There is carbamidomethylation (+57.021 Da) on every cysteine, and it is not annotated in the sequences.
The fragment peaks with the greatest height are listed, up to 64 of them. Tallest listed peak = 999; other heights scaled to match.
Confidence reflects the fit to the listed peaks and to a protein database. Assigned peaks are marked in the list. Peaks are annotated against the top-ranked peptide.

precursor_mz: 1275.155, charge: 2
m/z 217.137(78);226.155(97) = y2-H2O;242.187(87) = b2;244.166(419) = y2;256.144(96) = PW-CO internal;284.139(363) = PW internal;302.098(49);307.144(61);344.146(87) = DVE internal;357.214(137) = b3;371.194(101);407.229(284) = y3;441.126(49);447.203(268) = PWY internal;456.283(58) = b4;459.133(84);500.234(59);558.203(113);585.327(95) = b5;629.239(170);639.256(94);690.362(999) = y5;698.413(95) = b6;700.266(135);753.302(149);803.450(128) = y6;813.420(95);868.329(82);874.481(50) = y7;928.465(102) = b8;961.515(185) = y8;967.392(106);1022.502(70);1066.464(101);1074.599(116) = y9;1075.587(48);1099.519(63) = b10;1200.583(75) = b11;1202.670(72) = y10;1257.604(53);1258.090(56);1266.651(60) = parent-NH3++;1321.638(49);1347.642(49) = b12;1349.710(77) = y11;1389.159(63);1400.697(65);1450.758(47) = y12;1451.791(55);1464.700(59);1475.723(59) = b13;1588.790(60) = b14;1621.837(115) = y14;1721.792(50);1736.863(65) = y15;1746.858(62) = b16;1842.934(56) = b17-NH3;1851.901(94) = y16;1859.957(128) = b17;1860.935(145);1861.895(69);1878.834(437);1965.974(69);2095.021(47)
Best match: LKDVELDDGNTFQISALPWYPK
Probability correct: 99%
PTMs: none
Monoisotopic mass: 2548.2850 Da
Cleavages seen: 17 of 21
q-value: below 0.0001
Protein's organism: Dreissena polymorpha
Order not shown by the fragments: L1-K2, G9-N10, P18-W19, P21-K22

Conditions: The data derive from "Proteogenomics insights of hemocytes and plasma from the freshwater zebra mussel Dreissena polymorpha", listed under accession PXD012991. The sample comes from Dreissena polymorpha. Digestion of the proteins employed trypsin. Data were collected on Q Exactive.